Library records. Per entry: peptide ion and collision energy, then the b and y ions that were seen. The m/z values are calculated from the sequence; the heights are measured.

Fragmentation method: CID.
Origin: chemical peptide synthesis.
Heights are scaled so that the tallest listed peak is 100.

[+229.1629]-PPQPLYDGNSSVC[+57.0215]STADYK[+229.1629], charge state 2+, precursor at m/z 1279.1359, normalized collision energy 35
376.276 (3) "y1"
539.339 (51) "y2"
552.334 (16) "b3"
649.387 (1) "b4"
654.366 (6) "y3"
725.403 (6) "y4"
762.471 (10) "b5"
816.872 (1) "y13^2"
826.451 (6) "y5"
898.404 (2) "y14^2"
913.483 (8) "y6"
925.534 (11) "b6"
1003.472 (4) "y16^2"
1040.561 (100) "b7"
1073.513 (15) "y7"
1097.583 (3) "b8"
1116.028 (2) "y18^2"
1172.582 (9) "y8"
1211.626 (9) "b9"
1259.614 (4) "y9"
1298.658 (3) "b10"
1346.646 (7) "y10"
1385.690 (4) "b11"
1460.689 (2) "y11"
1484.758 (7) "b12"
1517.710 (73) "y12"
1632.737 (9) "y13"
1644.789 (4) "b13"
1731.821 (2) "b14"
1795.801 (5) "y14"
1832.869 (3) "b15"
1903.906 (3) "b16"

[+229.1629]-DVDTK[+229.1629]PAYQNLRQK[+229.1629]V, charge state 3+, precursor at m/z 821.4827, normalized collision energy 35
345.197 (12) "b1"
444.266 (4) "b2"
475.344 (2) "y2"
493.819 (1) "y6^2"
509.303 (7) "b5^2"
557.848 (2) "y7^2"
559.292 (41) "b3"
593.348 (4) "b7^2"
603.403 (6) "y3"
639.380 (2) "y8^2"
660.340 (3) "b4"
674.899 (5) "y9^2"
723.425 (27) "y10^2"
738.909 (7) "b9^2"
759.504 (3) "y4"
795.930 (8) "b10^2"
852.472 (3) "b11^2"
872.588 (2) "y5"
902.054 (9) "y11^2"
930.523 (9) "b12^2"
952.578 (100) "y12^2"
986.631 (4) "y6"
994.552 (2) "b13^2"
1010.091 (15) "y13^2"
1017.598 (6) "b5"
1059.625 (23) "y14^2"
1114.689 (3) "y7"
1185.688 (1) "b7"
1277.753 (1) "y8"
1348.790 (1) "y9"
1445.843 (11) "y10"

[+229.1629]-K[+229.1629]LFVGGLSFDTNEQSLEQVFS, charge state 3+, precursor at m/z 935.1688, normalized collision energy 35
587.428 (20) "b1"
630.908 (13) "b8^2"
704.442 (20) "b9^2"
761.955 (27) "b10^2"
809.404 (7) "y7"
812.479 (27) "b11^2"
869.501 (20) "b12^2"
998.051 (73) "b14^2"
1041.567 (27) "b15^2"
1098.109 (80) "b16^2"
1162.631 (73) "b17^2"
1226.660 (67) "b18^2"
1276.194 (100) "b19^2"

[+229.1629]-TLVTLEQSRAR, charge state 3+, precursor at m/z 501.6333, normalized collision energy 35
175.119 (22) "y1"
245.148 (4) "y4^2"
246.156 (16) "y2"
309.178 (77) "y5^2"
331.218 (12) "b1"
373.699 (15) "y6^2"
402.257 (5) "y3"
430.241 (37) "y7^2"
444.302 (48) "b2"
480.765 (16) "y8^2"
489.289 (22) "y4"
530.299 (15) "y9^2"
543.370 (75) "b3"
586.841 (36) "y10^2"
617.348 (14) "y5"
629.372 (87) "b9^2"
644.418 (100) "b4"
664.890 (71) "b10^2"
746.390 (7) "y6"
757.502 (33) "b5"
859.474 (4) "y7"
886.545 (43) "b6"
960.522 (2) "y8"
1014.603 (2) "b7"
1101.635 (1) "b8"

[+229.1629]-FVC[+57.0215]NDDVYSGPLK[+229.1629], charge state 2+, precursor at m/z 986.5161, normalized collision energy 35
376.276 (53) "y1"
377.239 (47) "b1"
476.307 (47) "b2"
489.360 (10) "y2"
586.413 (44) "y3"
636.338 (2) "b3"
643.434 (6) "y4"
730.466 (5) "y5"
893.529 (81) "y6"
980.435 (21) "b6"
992.598 (90) "y7"
1079.503 (68) "b7"
1107.625 (100) "y8"
1222.652 (17) "y9"
1242.566 (60) "b8"
1329.598 (35) "b9"
1336.695 (24) "y10"
1386.620 (29) "b10"
1483.672 (5) "b11"
1496.725 (43) "y11"
1595.794 (35) "y12"
1596.757 (57) "b12"

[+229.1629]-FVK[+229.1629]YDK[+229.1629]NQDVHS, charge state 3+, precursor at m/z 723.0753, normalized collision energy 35
243.109 (1) "y2"
342.177 (4) "y3"
377.239 (1) "b1"
417.286 (1) "b3^2"
476.307 (1) "b2"
498.818 (2) "b4^2"
528.785 (3) "y7^2"
556.331 (42) "b5^2"
585.263 (3) "y5"
586.299 (1) "y8^2"
667.831 (2) "y9^2"
699.306 (1) "y6"
734.960 (1) "b6^2"
791.982 (6) "b7^2"
833.565 (1) "b3"
846.459 (1) "y10^2"
856.011 (5) "b8^2"
895.994 (3) "y11^2"
913.524 (100) "b9^2"
963.059 (36) "b10^2"
996.628 (8) "b4"
1056.564 (11) "y7"
1111.655 (7) "b5"

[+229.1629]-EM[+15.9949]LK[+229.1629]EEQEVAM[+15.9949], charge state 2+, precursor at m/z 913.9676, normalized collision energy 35
359.213 (3) "b1"
506.248 (1) "b2"
553.320 (3) "b5^2"
593.260 (1) "y5"
617.841 (8) "b6^2"
619.332 (2) "b3"
681.871 (8) "b7^2"
722.303 (1) "y6"
746.392 (34) "b8^2"
795.926 (62) "b9^2"
831.445 (100) "b10^2"
851.345 (12) "y7"
976.590 (2) "b4"
1105.633 (2) "b5"
1208.603 (2) "y8"
1234.675 (3) "b6"
1362.734 (2) "b7"
1468.723 (1) "y10"
1491.776 (1) "b8"
1590.845 (2) "b9"

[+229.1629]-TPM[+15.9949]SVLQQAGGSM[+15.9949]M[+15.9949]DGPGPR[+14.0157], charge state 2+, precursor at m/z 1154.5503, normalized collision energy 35
331.218 (1) "b1"
440.262 (2) "y4"
497.283 (100) "y5"
575.306 (2) "b3"
612.310 (2) "y6"
662.338 (3) "b4"
759.345 (1) "y7"
761.406 (9) "b5"
867.401 (1) "y17^2"
874.491 (8) "b6"
906.381 (1) "y8"
989.445 (20) "y19^2"
993.413 (3) "y9"
1002.549 (10) "b7"
1050.434 (6) "y10"
1107.456 (16) "y11"
1130.608 (13) "b8"
1178.493 (10) "y12"
1201.645 (15) "b9"
1258.666 (6) "b10"
1306.551 (8) "y13"
1315.688 (4) "b11"
1402.720 (2) "b12"
1434.610 (5) "y14"
1547.694 (7) "y15"
1733.795 (1) "y17"
1811.818 (44) "b15"
1868.839 (2) "b16"
1977.883 (8) "y19"